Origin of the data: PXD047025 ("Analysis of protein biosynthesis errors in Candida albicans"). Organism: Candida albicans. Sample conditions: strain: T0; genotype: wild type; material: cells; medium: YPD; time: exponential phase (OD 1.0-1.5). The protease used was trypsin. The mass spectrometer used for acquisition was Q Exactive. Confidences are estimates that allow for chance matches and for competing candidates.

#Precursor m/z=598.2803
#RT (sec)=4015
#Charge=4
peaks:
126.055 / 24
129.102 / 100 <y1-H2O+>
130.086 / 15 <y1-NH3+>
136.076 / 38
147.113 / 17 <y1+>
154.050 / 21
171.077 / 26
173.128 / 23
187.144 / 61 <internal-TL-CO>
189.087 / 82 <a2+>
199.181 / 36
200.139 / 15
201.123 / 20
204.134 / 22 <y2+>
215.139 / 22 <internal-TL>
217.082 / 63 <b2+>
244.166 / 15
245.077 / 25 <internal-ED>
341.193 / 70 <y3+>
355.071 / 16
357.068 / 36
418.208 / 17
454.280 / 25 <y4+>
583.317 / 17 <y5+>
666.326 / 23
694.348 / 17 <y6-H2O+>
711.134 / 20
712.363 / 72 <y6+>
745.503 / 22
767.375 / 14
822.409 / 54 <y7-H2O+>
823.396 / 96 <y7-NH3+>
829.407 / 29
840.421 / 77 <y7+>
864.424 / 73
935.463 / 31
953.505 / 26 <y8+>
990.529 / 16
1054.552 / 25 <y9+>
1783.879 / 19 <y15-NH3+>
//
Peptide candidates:
- SEEDEVDKEFQTLQEEIHGK: 99%
Theoretical neutral mass: 2389.0921 Da; Precursor error: -0.0 ppm; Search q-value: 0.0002; From protein: ESCRT-III subunit protein (VPS20, Q5AH99); Residues: 150-169; Taxon: Candida albicans; Residues whose order the peaks leave open: S1-E2, E3-Q11